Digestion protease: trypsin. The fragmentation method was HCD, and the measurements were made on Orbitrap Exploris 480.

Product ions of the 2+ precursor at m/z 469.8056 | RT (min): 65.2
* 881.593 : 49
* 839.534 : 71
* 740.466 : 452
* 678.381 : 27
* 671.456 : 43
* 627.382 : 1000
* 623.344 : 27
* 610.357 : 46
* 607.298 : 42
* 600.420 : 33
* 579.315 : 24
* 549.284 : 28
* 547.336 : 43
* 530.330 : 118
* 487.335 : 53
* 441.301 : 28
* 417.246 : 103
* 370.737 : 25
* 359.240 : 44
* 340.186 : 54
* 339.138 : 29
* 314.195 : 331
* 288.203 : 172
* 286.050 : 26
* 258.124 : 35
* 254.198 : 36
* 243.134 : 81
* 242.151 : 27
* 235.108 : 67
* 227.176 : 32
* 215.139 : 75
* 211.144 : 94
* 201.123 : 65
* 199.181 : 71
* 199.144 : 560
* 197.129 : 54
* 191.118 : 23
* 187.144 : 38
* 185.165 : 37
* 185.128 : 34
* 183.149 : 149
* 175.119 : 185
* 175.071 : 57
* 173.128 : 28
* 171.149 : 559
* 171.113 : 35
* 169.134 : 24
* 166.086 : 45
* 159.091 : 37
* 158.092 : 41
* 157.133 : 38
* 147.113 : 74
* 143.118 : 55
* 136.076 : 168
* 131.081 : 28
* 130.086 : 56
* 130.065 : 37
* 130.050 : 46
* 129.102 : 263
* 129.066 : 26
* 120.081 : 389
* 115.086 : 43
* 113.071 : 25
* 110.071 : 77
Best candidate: VVLPIELR
Assignment confidence: almost certain
Chemical formula: C44H79N11O11
Calculated monoisotopic mass: 937.5961 Da
Precursor error: +0.6 ppm
Bonds covered: 7 of 7
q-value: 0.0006
Neutral mass: 937.597 Da
Peak annotations: y1-NH3 (158.09), a2 (171.15), y1 (175.12), int LP-CO (183.15), b2 (199.14), int LP (211.14), int IE-CO (215.14), int IE (243.13), y2 (288.20), y5(2+) (314.20), int PIE (340.19), y6(2+) (370.74), y3 (417.25), y4 (530.33), y5-NH3 (610.36), y5 (627.38), y6 (740.47), y7 (839.53)